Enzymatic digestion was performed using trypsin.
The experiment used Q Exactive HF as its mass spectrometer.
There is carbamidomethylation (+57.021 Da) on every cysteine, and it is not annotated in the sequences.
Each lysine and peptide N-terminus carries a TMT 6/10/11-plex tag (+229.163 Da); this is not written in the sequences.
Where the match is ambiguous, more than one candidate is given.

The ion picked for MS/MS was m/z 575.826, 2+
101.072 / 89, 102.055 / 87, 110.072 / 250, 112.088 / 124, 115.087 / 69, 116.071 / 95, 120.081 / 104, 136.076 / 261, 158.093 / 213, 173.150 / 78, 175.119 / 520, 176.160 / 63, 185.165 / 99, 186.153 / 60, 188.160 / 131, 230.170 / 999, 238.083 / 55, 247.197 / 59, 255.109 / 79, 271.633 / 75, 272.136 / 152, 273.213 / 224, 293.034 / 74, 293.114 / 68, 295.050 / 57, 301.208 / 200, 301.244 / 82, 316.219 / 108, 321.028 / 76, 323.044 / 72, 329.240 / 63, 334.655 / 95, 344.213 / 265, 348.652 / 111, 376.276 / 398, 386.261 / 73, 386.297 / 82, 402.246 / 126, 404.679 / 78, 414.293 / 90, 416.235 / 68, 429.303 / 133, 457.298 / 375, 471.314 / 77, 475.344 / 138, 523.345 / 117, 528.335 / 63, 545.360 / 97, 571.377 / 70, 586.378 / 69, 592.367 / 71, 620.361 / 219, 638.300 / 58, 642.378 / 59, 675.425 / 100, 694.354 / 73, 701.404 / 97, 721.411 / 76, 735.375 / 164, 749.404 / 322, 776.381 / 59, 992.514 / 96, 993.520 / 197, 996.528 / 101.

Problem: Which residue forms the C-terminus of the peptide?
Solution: Arginine (R).

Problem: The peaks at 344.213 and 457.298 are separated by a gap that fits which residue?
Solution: The gap amounts to 113.085; the matching residue is leucine or isoleucine (L/I) at residue mass 113.084.

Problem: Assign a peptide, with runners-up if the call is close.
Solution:
- NLYELNR (prob. 0.85)

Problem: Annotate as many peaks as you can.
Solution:
- y(1), 175.12
- y(3), 402.25
- y(5), 694.35
- b(1), 344.21
- b(2), 457.30
- b(3), 620.36
- b(4), 749.40
- y(1)-NH3, 158.09
- y(2)-NH3, 272.14
- a(1), 316.22
- a(2), 429.30
- a(3), 592.37
- a(4), 721.41
- imm(E), 102.06
- imm(R-NH3), 112.09
- imm(Y), 136.08
- intact tag, 230.17